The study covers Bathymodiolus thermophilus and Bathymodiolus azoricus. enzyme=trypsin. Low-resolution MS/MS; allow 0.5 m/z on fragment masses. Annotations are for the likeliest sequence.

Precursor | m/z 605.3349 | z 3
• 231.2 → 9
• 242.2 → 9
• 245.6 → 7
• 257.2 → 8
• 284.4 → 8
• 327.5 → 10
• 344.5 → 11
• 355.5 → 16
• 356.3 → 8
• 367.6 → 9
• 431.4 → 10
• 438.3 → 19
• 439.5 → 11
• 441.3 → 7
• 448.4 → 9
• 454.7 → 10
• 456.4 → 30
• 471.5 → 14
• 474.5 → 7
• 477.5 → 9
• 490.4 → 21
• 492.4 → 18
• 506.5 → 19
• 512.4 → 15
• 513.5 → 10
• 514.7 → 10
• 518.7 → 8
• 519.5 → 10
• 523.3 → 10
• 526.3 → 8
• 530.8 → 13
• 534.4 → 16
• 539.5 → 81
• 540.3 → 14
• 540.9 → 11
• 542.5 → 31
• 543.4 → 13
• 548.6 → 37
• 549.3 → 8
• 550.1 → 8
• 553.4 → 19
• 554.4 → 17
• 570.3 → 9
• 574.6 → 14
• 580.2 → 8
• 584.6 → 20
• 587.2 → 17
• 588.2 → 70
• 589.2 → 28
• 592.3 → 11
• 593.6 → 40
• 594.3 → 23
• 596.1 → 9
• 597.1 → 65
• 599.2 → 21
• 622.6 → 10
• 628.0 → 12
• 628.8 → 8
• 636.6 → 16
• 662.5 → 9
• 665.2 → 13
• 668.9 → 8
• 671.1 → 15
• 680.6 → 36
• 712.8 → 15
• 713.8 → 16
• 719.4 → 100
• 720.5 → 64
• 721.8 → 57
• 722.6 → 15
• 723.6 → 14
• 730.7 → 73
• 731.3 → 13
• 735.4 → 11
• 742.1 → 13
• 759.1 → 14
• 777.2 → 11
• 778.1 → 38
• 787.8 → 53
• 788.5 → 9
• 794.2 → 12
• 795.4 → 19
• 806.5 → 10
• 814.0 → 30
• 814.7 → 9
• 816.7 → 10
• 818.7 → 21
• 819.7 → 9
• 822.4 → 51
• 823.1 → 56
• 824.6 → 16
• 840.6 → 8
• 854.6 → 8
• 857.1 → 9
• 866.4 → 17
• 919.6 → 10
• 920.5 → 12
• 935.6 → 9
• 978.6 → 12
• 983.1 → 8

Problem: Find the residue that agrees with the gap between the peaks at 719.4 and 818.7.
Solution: That is a gap of 99.3, so it matches valine (V) (residue mass 99.1).

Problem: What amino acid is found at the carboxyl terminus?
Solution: K, that is, lysine.

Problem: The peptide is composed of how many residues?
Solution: 18 residues.

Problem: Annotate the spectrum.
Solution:
477.5  y4
719.4  y6 +IE
818.7  y7 +V
919.6  y8 +T
588.2  y11 2+ +AIA
636.6  y12 2+ +P
730.7  y14 2+ +TS
822.4  y16 2+ +AI
242.2  b3 +GLA
355.5  b4 +I
456.4  b5 +T
824.6  b9
448.4  b10 2+ +A
548.6  b12 2+ +TV
777.2  b16 2+
539.5  b12-H2O 2+
819.7  y7 isotope

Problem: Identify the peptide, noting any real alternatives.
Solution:
- GLAITSPAIATVIENTDK (confident)